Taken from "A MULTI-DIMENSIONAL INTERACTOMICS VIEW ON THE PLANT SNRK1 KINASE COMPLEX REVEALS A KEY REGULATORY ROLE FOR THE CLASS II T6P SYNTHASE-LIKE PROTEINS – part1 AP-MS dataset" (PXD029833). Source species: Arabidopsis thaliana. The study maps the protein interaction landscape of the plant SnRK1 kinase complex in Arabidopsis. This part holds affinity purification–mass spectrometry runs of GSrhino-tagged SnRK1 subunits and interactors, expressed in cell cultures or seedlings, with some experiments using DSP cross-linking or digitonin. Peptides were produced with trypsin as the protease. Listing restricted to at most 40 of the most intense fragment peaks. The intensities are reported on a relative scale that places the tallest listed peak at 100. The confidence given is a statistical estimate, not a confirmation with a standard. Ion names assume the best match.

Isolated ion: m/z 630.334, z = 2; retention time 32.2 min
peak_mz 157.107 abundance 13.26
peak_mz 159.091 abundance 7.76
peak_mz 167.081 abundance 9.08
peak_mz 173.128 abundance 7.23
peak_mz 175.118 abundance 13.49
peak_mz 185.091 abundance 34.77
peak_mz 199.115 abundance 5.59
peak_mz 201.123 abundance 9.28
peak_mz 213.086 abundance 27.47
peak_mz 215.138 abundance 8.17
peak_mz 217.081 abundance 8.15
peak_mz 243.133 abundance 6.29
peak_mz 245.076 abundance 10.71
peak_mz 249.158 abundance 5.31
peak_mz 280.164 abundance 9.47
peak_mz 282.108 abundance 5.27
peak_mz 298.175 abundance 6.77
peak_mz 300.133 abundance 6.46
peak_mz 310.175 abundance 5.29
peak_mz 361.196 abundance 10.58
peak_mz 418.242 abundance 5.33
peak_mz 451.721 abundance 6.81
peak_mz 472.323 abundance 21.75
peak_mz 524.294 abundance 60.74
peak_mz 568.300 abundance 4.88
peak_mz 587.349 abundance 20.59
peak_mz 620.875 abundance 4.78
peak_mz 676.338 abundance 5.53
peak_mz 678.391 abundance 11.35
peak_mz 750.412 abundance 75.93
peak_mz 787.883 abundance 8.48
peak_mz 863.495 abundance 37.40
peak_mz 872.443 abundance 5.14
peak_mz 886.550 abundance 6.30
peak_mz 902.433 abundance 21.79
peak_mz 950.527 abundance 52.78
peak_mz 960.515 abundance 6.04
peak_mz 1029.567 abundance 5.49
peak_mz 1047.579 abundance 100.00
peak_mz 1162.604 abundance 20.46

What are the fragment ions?
157.107 y1-H2O, 173.128 int(SI-CO), 175.118 y1, 185.091 a2, 201.123 int(SI), 213.086 b2, 280.164 int(PSI-H2O), 298.175 int(PSI), 472.323 y4, 524.294 y9(2+), 587.349 y5, 750.412 y6, 863.495 y7, 950.527 y8, 1029.567 y9-H2O, 1047.579 y9, 1162.604 y10

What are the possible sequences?
PDPSIYDVVVR (prob. 99%)

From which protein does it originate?
Pentatricopeptide repeat-containing protein At1g10270 (GRP23, Q9SY69), residues 539 to 549; the same sequence is also encoded elsewhere (other genes: 3).

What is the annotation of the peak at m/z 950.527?
m/z 950.527 is due to y8, that is, the last 8 residues (SIYDVVVR), charge 1+.

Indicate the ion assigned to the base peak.
The ion y9 accounts for m/z 1047.579: the last 9 residues (PSIYDVVVR), charge 1+.

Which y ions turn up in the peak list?
y1, y4, y5, y6, y7, y8, y9 and y10.